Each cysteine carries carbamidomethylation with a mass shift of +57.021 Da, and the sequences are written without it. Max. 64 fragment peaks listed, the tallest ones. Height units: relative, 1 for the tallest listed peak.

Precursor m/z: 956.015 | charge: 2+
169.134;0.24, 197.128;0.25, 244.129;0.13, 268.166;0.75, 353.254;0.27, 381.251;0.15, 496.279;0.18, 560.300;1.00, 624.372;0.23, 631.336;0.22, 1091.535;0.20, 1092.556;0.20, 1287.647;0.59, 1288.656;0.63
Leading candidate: PVAIDKPVPDFTAPATSGK (high, 90%)
Calculated mass: 1910.0149 Da; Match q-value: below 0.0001; Source protein: thioredoxin-dependent peroxiredoxin (bcp, Q9I4W5); Species: Pseudomonas aeruginosa; Measured neutral mass: 1910.015 Da
Annotation: 560.300 (y6), 268.166 (b3), 1288.656 (y13 M+1), 1287.647 (y13), 353.254 (a4), 197.128 (b2), 169.134 (a2), 624.372 (b6), 631.336 (y7), 1091.535 (y11), 496.279 (b5), 381.251 (b4), 244.129 (internal DK)

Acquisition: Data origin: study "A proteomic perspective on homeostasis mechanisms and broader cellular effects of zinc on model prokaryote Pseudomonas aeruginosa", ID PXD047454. Sample: Pseudomonas aeruginosa PAO1. The sample: material: cells; medium: M9 minimal medium; time: 16 h (mid-log phase). Protease used: trypsin. The instrument in this experiment was Q Exactive.